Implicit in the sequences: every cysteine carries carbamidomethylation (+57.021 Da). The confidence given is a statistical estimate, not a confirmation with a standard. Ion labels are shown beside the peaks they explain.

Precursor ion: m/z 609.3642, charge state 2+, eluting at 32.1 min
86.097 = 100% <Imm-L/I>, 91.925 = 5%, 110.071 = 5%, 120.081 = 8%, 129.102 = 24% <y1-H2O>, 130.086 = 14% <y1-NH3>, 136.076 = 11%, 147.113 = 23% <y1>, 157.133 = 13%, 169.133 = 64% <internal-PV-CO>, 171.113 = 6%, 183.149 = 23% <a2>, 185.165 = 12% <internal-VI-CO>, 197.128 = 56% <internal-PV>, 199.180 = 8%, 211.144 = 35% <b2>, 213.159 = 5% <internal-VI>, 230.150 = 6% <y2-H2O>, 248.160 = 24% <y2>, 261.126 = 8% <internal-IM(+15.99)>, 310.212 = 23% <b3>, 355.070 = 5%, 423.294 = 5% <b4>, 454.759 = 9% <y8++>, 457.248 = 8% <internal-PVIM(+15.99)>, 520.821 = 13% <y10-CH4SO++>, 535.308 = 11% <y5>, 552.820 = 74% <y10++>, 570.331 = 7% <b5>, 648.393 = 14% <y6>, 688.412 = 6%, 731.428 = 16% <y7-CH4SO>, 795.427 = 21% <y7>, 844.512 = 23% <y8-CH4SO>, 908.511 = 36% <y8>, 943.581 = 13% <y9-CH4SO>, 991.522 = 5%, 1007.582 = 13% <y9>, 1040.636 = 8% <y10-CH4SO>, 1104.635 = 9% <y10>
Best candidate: IPVIM(+15.99)LSSITK [99%]
Elemental formula: C55H100N12O16S; Monoisotopic mass: 1216.7101 Da; Explained intensity: 91%; Source protein: Protein-glutamate methylesterase/protein-glutamine glutaminase (cheB, A3DCP8); Position in protein: 82-92; Protein's organism: Acetivibrio thermocellus

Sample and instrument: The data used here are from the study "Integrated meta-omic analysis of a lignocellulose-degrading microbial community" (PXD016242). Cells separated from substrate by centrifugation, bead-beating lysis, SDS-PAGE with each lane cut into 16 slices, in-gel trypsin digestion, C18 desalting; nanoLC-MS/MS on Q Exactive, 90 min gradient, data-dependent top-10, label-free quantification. The protease here was trypsin. The instrument was Q Exactive, and the fragmentation method was HCD.